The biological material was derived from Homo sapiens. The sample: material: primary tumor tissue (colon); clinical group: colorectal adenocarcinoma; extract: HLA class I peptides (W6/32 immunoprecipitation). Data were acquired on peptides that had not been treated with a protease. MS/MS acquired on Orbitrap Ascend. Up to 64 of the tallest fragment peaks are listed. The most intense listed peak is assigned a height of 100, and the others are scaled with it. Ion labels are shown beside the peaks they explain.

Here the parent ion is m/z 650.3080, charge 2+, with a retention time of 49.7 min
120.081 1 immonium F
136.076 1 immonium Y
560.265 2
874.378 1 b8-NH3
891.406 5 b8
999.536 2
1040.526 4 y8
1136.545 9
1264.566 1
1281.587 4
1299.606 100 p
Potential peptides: {"GSDRFGRDLNY": "60%"}